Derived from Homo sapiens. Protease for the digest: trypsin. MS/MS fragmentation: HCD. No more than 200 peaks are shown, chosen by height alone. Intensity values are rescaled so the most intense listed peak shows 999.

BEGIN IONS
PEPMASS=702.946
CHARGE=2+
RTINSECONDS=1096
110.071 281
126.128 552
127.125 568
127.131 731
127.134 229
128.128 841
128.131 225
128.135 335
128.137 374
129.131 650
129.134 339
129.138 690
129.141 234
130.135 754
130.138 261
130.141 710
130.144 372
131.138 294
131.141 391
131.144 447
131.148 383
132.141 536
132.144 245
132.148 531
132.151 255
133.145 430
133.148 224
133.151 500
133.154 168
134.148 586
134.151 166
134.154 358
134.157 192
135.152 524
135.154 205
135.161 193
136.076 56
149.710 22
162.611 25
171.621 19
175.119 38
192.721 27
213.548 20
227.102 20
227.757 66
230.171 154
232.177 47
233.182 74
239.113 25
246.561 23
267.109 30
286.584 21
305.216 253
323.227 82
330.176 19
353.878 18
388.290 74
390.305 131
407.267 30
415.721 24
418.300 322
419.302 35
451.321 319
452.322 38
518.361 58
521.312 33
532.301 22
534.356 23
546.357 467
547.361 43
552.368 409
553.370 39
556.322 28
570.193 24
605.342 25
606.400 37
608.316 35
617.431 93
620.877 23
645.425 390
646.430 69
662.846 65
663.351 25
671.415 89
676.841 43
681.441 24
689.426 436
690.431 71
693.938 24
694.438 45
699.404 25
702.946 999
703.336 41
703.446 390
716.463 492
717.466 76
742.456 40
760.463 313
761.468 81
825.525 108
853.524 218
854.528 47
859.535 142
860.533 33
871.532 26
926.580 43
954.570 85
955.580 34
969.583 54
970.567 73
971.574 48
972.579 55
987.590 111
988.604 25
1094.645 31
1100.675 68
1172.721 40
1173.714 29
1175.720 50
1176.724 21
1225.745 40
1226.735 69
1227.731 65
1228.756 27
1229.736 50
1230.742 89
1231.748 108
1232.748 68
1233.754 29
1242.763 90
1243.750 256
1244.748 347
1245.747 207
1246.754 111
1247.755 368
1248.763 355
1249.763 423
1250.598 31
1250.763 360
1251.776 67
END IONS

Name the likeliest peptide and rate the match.
(+304.21)-LQVAHTK(+304.21)
Assignment confidence: almost certain
Could also be: none in contention

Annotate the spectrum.
y1 +K(+304.21) = 451.32 | y2 +T = 552.37 | y3 +H = 689.43 | y4 +A = 760.46 | y5 +V = 859.54 | y6 +Q = 987.59 | b1 +(+304.21)-L = 418.30 | b2 +Q = 546.36 | b3 +V = 645.43 | b4 +A = 716.46 | b5 +H = 853.52 | b6 +T = 954.57 | y2-H2O = 534.36 | y3-H2O = 671.42 | y4-H2O = 742.46 | y6-H2O = 969.58 | y6-NH3 = 970.57 | a1 = 390.31 | a2 = 518.36 | a3 = 617.43 | a5 = 825.53 | a6 = 926.58 | precursor-H2O²⁺ = 693.94 | precursor-NH3²⁺ = 694.44 | precursor²⁺ = 702.95 | internal-HT = 239.11 | imm H = 110.07 | whole tag = 305.22 | reporter ion = 126.13 | reporter ion = 127.13 | reporter ion = 127.13 | reporter ion = 127.13 | reporter ion = 128.13 | reporter ion = 128.13 | reporter ion = 128.14 | reporter ion = 128.14 | reporter ion = 129.13 | reporter ion = 129.13 | reporter ion = 129.14 | reporter ion = 129.14 | reporter ion = 130.14 | reporter ion = 130.14 | reporter ion = 130.14 | reporter ion = 130.14 | reporter ion = 131.14 | reporter ion = 131.14 | reporter ion = 131.14 | reporter ion = 131.15 | reporter ion = 132.14 | reporter ion = 132.14 | reporter ion = 132.15 | reporter ion = 132.15 | reporter ion = 133.15 | reporter ion = 133.15 | reporter ion = 133.15 | reporter ion = 133.15 | reporter ion = 134.15 | reporter ion = 134.15 | reporter ion = 134.15 | reporter ion = 134.16 | reporter ion = 135.15 | reporter ion = 135.15 | reporter ion = 135.16 | b1+i = 419.30 | y1+i = 452.32 | b2+i = 547.36 | y2+i = 553.37 | b3+i = 646.43 | y3+i = 690.43 | precursor²⁺+i = 703.45 | b4+i = 717.47 | y4+i = 761.47 | b5+i = 854.53 | y5+i = 860.53 | b6+i = 955.58 | y6-NH3+i = 971.57 | y6-NH3+2i = 972.58

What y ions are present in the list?
y1, y2, y3, y4, y5 and y6.

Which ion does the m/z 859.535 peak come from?
The ion observed at m/z 859.535 is y5. It represents the last 5 residues (VAHTK), charge 1+.